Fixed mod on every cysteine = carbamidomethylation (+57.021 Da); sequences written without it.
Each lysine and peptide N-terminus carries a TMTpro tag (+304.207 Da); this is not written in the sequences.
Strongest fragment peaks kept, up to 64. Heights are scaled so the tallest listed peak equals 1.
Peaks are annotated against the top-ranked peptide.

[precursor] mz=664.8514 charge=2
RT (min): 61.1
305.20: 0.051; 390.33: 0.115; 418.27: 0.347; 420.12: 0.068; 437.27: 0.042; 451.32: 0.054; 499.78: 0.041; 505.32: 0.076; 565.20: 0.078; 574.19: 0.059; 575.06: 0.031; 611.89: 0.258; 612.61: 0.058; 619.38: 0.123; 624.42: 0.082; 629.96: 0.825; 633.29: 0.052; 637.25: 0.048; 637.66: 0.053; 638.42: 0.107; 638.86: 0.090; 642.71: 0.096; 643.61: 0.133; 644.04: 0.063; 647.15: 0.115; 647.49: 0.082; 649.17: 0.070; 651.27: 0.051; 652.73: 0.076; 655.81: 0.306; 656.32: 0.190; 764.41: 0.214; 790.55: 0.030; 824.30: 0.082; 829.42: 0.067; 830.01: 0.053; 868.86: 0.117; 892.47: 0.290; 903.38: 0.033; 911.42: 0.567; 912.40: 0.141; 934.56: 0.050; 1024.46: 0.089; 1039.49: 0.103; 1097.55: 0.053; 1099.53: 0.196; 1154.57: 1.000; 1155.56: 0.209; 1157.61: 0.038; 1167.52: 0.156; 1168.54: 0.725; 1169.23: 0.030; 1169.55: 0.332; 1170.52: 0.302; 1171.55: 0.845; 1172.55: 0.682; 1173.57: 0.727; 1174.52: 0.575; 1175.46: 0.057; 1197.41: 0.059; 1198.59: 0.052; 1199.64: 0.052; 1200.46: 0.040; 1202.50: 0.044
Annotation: a1 = 390.33 | b1 = 418.27 | y3-NH3 = 420.12 | y3 = 437.27 | b2 = 505.32 | y4 = 565.20 | parent-H2O²⁺ = 655.81 | b4 = 764.41 | y6 = 824.30 | b5 = 892.47 | y7 = 911.42 | y7 13C = 912.40 | b6 = 1039.49 | b7 = 1154.57 | b7 13C = 1155.56
Candidate: ISCVQFDR
Match probability: 99%
Elemental formula: C51[13C]7H94N14[15N]2O17S | Intensity explained: 31% | Bonds covered: 6 of 7 | Neutral mass: 1327.688 Da | Order not fixed by the main ion series: C3-V4

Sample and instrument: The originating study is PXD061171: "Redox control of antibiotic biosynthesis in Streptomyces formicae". The sample derives from Streptomyces formicae. The sample: material: whole-cell biomass; medium: SFM agar; time: 5 days growth. Peptides were produced with trypsin as the protease. Fragmentation was carried out by CID, with Orbitrap Eclipse as the instrument. Fragment masses are of low resolution, good to about 0.5 m/z.